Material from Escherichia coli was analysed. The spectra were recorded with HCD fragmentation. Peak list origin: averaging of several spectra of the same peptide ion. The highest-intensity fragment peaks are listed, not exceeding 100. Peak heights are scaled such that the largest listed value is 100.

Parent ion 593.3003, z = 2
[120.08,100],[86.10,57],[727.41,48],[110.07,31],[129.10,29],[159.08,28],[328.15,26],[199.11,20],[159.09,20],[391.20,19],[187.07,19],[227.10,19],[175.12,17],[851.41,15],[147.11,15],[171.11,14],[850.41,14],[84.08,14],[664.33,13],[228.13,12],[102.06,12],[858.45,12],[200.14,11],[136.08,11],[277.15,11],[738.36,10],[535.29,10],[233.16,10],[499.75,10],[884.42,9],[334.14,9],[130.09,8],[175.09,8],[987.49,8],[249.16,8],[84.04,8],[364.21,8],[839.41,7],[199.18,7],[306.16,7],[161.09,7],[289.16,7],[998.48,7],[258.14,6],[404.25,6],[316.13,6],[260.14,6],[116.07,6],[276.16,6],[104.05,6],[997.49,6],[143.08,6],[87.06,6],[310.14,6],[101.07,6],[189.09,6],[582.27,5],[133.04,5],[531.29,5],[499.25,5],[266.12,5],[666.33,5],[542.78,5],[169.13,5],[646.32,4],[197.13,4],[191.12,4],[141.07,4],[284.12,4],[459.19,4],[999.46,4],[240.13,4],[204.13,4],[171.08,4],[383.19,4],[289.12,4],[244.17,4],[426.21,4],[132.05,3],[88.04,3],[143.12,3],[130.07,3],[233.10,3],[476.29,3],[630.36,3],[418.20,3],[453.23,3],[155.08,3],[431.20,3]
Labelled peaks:
86.10,Imm-L/I
727.41,y(6)
328.15,b(3)
199.11,b(2)
175.12,y(1)
171.11,a(2)
102.06,Imm-E
858.45,y(7)
987.49,y(8)
84.04,Imm-E-H2O
364.21,y(6)^2+
289.16,y(2)
104.05,Imm-M
87.06,Imm-N
310.14,b(3)-H2O
531.29,y(4)
542.78,y(9)^2+
459.19,b(4)
630.36,y(5)
418.20,y(3)
431.20,a(4)
Peptide: TPEMPVLENR
ID confidence: 99%
PTMs: none | Calculated mass: 1184.5860 Da | Matched intensity: 29% | Bonds covered: 9 of 9 | Residues whose order the peaks leave open: none